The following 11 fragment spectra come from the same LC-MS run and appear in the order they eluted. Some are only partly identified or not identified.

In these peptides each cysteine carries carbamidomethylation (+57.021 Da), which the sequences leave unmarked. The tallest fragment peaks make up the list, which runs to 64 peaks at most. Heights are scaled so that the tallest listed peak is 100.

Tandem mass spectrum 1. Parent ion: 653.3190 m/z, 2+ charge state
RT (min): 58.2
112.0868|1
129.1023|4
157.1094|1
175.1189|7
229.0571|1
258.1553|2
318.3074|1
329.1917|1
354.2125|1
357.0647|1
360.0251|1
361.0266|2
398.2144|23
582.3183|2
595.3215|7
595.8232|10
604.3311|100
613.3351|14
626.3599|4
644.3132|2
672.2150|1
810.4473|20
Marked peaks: [(604.3311, "precursor-H3PO4²⁺"), (398.2144, "b4-H3PO4"), (810.4473, "y8"), (175.1189, "y1"), (626.3599, "y6"), (644.3132, "precursor-H2O²⁺"), (258.1553, "b2"), (112.0868, "immonium R-NH3"), (354.2125, "y3-NH3"), (329.1917, "b3"), (157.1094, "y1-H2O")]
Top hit: RTAS(+79.97)PSPSAPVR - probable, 90%
PTMs: phosphorylation on S4 | Intensity explained: 79% | Taxon: Caenorhabditis elegans

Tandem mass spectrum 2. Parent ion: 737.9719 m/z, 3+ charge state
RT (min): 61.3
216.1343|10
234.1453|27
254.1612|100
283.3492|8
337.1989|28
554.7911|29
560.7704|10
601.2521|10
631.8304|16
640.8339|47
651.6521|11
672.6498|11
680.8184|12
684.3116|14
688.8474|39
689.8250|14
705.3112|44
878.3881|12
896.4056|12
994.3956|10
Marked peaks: [(254.1612, "b2"), (705.3112, "precursor-H3PO4³⁺"), (337.1989, "b3-H3PO4"), (234.1453, "y2"), (896.4056, "b8-H3PO4"), (560.7704, "y10-H3PO4²⁺"), (601.2521, "y10-NH3²⁺"), (994.3956, "b8"), (216.1343, "y2-H2O")]
Top hit: RPT(+79.97)VDTEDQRSEVS(+79.97)AM(+15.99)SK - unlikely, 15%; or RPT(+79.97)VDTEDQRS(+79.97)EVSAM(+15.99)SK - unlikely, 15%; or RPT(+79.97)VDTEDQRSEVSAM(+15.99)S(+79.97)K - unlikely, 10%; or RPTVDT(+79.97)EDQRSEVS(+79.97)AM(+15.99)SK - unlikely, 5%
The peaks do not settle the modification site.

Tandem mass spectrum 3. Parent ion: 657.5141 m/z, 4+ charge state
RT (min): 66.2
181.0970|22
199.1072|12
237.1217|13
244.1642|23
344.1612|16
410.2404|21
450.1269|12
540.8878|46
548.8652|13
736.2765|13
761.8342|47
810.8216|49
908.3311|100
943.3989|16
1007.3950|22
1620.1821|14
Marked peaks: [(908.3311, "b8"), (810.8216, "y13²⁺"), (761.8342, "y13-H3PO4²⁺"), (540.8878, "y13³⁺"), (244.1642, "y2"), (1007.3950, "b9"), (181.0970, "internal PT-H2O"), (410.2404, "y4-H3PO4"), (943.3989, "b9-CH4SO"), (736.2765, "b6"), (199.1072, "internal PT")]
Top hit: KM(+15.99)EDSEDGVPTYCSNDM(+15.99)KPS(+79.97)PK - possible, 55%

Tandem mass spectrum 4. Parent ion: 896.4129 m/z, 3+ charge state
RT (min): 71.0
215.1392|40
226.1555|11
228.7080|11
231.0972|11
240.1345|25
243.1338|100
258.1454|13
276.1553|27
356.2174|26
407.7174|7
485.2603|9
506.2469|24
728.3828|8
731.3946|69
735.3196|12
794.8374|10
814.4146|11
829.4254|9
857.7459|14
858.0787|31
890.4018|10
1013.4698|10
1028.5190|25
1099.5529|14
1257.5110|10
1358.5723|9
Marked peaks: [(243.1338, "b2"), (731.3946, "y6"), (215.1392, "a2"), (276.1553, "y2"), (356.2174, "b3"), (1028.5190, "b10"), (506.2469, "y4"), (1099.5529, "b11"), (258.1454, "y2-H2O"), (226.1555, "internal PK"), (231.0972, "internal TE"), (1257.5110, "y10"), (890.4018, "precursor-H2O³⁺"), (1013.4698, "y8"), (794.8374, "y13²⁺"), (485.2603, "b4"), (1358.5723, "y11"), (829.4254, "b7"), (728.3828, "b6"), (407.7174, "y7-H3PO4²⁺")]
Top hit: LEIEKDTAGAATETDETT(+79.97)PKTEEK - probable, 85%; or LEIEKDTAGAATETDET(+79.97)TPKTEEK - unlikely, 5%; or LEIEKDTAGAATET(+79.97)DETTPKTEEK - unlikely, 5%
The peaks do not settle the modification site.
PTMs: phosphorylation on T18 | Intensity explained: 81% | Taxon: Caenorhabditis elegans

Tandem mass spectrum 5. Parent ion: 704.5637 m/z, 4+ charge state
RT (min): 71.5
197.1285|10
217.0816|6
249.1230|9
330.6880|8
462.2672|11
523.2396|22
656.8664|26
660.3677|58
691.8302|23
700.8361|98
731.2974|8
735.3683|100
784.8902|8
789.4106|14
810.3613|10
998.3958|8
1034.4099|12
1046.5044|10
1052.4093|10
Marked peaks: [(735.3683, "y13-H3PO4²⁺"), (660.3677, "y6"), (523.2396, "y13³⁺"), (789.4106, "y7"), (1034.4099, "b9-H2O"), (462.2672, "y4"), (1052.4093, "b9"), (1046.5044, "y9"), (197.1285, "internal PV"), (249.1230, "a2"), (330.6880, "y6²⁺"), (731.2974, "b6-H2O"), (217.0816, "internal SE")]
Top hit: EFDKNDSESPVPS(+79.97)EKEQEPTTVSR - probable, 85%
PTMs: phosphorylation on S13 | Intensity explained: 62% | Taxon: Caenorhabditis elegans

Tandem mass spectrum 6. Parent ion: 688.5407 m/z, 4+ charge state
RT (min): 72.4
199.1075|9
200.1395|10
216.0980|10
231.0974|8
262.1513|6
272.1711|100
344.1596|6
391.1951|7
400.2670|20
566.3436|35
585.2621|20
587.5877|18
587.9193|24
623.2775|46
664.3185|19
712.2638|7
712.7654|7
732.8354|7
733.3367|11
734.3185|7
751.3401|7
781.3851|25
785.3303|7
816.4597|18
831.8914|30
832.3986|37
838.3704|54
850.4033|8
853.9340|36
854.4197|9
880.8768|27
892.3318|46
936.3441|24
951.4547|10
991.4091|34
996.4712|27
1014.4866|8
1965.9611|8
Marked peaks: [(892.3318, "b8"), (832.3986, "y14-H3PO4²⁺ 13C"), (566.3436, "y5-H3PO4"), (991.4091, "b9"), (831.8914, "y14-H3PO4²⁺"), (880.8768, "y14²⁺"), (587.9193, "y14³⁺ 13C"), (400.2670, "y3"), (664.3185, "y5"), (587.5877, "y14³⁺"), (733.3367, "y12-H3PO4²⁺ 13C"), (732.8354, "y12-H3PO4²⁺")]
Top hit: KMEDSEDGVPTYCSNDMKPS(+79.97)PKR - possible, 60%

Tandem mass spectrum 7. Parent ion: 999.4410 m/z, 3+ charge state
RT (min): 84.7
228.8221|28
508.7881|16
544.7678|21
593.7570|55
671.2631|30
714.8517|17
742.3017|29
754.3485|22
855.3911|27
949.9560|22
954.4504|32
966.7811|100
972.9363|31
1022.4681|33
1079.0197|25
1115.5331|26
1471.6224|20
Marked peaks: [(966.7811, "precursor-H3PO4³⁺"), (593.7570, "y11²⁺"), (1022.4681, "y20-H3PO4²⁺"), (954.4504, "b9"), (972.9363, "y19-H3PO4²⁺"), (671.2631, "b6"), (742.3017, "b7"), (855.3911, "b8"), (1079.0197, "y21-H3PO4²⁺"), (754.3485, "y14-H2O²⁺"), (544.7678, "y11-H3PO4²⁺"), (1471.6224, "b14")]
Top hit: TDTTDHALVADTDDEPIPS(+79.97)GRGSTASMR - unlikely, 20%; or TDTTDHALVADTDDEPIPSGRGSTAS(+79.97)MR - unlikely, 15%; or TDTTDHALVADTDDEPIPSGRGS(+79.97)TASMR - unlikely, 15%; or TDTTDHALVADTDDEPIPSGRGST(+79.97)ASMR - unlikely, 10%
The peaks do not settle the modification site.

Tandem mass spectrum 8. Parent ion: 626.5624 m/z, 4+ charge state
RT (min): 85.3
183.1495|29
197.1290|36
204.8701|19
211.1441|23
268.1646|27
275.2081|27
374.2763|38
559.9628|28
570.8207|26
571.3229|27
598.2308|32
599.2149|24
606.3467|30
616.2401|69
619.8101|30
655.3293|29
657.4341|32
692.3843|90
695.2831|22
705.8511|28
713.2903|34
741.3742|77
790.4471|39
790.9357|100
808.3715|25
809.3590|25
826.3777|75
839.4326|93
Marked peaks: [(839.4326, "y17²⁺"), (692.3843, "y15-H3PO4²⁺"), (741.3742, "y15²⁺"), (826.3777, "b8"), (616.2401, "b6"), (790.4471, "y17-H3PO4²⁺"), (374.2763, "y3"), (197.1290, "internal PV"), (713.2903, "b7"), (598.2308, "b6-H2O"), (657.4341, "y6"), (606.3467, "y13-H3PO4²⁺"), (619.8101, "y12²⁺"), (655.3293, "y13²⁺"), (183.1495, "internal PL-CO"), (705.8511, "y14²⁺"), (559.9628, "y17³⁺"), (275.2081, "y2"), (268.1646, "internal PVA"), (571.3229, "y12-H3PO4²⁺ 13C"), (570.8207, "y12-H3PO4²⁺"), (808.3715, "b8-H2O"), (599.2149, "b6-NH3"), (211.1441, "internal PL"), (695.2831, "b7-H2O")]
Top hit: DGPNMTPLPVATAGGGDKS(+79.97)PSVVKK - probable, 85%
PTMs: phosphorylation on S19 | Intensity explained: 87% | Taxon: Caenorhabditis elegans

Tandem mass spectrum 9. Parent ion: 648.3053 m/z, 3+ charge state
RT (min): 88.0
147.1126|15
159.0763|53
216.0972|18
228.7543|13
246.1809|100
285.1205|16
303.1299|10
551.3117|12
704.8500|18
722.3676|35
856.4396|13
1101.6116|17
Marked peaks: [(246.1809, "y2"), (159.0763, "b2"), (722.3676, "y14-H3PO4²⁺"), (216.0972, "b3"), (1101.6116, "y10"), (285.1205, "b4-H2O"), (147.1126, "y1"), (551.3117, "y10²⁺"), (303.1299, "b4")]
Top hit: TGGSVSS(+79.97)DAPSSKDILDVK - possible, 55%; or TGGSVS(+79.97)SDAPSSKDILDVK - unlikely, 35%
The peaks do not settle the modification site.
Taxon: Caenorhabditis elegans

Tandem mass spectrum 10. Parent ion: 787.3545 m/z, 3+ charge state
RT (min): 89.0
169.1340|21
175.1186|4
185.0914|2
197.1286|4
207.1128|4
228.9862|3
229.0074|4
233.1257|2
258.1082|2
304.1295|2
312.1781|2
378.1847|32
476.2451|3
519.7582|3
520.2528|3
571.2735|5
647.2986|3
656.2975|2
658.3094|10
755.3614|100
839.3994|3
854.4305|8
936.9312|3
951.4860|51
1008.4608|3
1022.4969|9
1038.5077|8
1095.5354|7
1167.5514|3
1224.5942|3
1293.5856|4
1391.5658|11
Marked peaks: [(755.3614, "y6"), (951.4860, "y8"), (378.1847, "y6²⁺"), (169.1340, "internal PV-CO"), (1391.5658, "b14-H2O"), (658.3094, "y5"), (1038.5077, "y9"), (854.4305, "y7"), (1095.5354, "y10"), (571.2735, "y4"), (175.1186, "y1"), (207.1128, "a2"), (197.1286, "internal PV"), (476.2451, "y8²⁺"), (519.7582, "y9²⁺"), (839.3994, "b8-H3PO4"), (1167.5514, "b12-H3PO4"), (656.2975, "b14-H3PO4²⁺"), (312.1781, "y2"), (185.0914, "internal SP"), (304.1295, "b3-H3PO4"), (258.1082, "internal GAE")]
Top hit: SFS(+79.97)PTHSLAGAEGSPVPSQMHR - possible, 60%; or S(+79.97)FSPTHSLAGAEGSPVPSQMHR - unlikely, 15%; or SFSPTHS(+79.97)LAGAEGSPVPSQMHR - unlikely, 10%; or SFSPT(+79.97)HSLAGAEGSPVPSQMHR - unlikely, 5%
The peaks do not settle the modification site.
Taxon: Caenorhabditis elegans

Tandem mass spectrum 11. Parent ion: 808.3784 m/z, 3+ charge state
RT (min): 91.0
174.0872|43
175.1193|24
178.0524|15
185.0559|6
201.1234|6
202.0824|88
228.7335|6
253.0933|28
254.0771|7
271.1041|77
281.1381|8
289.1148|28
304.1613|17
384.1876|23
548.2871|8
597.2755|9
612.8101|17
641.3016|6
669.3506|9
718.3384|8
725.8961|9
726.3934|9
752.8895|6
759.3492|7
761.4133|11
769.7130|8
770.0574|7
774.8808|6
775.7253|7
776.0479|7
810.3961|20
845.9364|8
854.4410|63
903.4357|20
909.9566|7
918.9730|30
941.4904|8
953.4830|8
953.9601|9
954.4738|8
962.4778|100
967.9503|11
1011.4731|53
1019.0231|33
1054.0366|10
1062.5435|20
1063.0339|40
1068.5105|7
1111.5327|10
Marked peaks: [(962.4778, "y17-H3PO4²⁺"), (202.0824, "b2"), (271.1041, "b3-H2O"), (854.4410, "y15-H3PO4²⁺"), (1011.4731, "y17²⁺"), (174.0872, "a2"), (1019.0231, "y18-H3PO4²⁺"), (918.9730, "y16-H3PO4²⁺"), (289.1148, "b3"), (175.1193, "y1"), (384.1876, "b4-H2O"), (903.4357, "y15²⁺"), (1062.5435, "y19-H3PO4²⁺"), (810.3961, "y13²⁺"), (612.8101, "y10-H3PO4²⁺"), (304.1613, "y2"), (967.9503, "y16²⁺"), (761.4133, "y13-H3PO4²⁺"), (1111.5327, "y19²⁺"), (597.2755, "y9²⁺"), (726.3934, "y12-H3PO4²⁺ 13C"), (669.3506, "y11-H3PO4²⁺"), (725.8961, "y12-H3PO4²⁺"), (718.3384, "y11²⁺"), (548.2871, "y9-H3PO4²⁺"), (775.7253, "precursor-H3PO4³⁺"), (774.8808, "y12²⁺"), (185.0559, "b2-NH3"), (201.1234, "internal SL")]
Top hit: NSSLSEGEALIES(+79.97)RPPSREER - possible, 60%; or NSSLSEGEALIESRPPS(+79.97)REER - unlikely, 35%
The peaks do not settle the modification site.
Taxon: Caenorhabditis elegans

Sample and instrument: The sample under study is from Caenorhabditis elegans. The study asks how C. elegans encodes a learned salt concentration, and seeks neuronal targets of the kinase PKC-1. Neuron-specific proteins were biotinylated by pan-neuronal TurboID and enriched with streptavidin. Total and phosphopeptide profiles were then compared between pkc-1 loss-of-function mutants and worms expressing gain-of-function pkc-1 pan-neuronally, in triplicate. Young adult worms sonicated in PTS buffer; biotinylated proteins enriched on streptavidin agarose; reduced, alkylated, trypsin digested, detergent removed, C18 desalted. Sample details: material: whole animals, neuronal proteins labelled by TurboID; genotype: pan-neuronal pkc-1(A160E) gain of function; pan-neuronal TurboID; time: young adult; extract: streptavidin-enriched proteins, phosphopeptides. The digestion used trypsin. MS/MS on Q Exactive HF, fragmentation by HCD.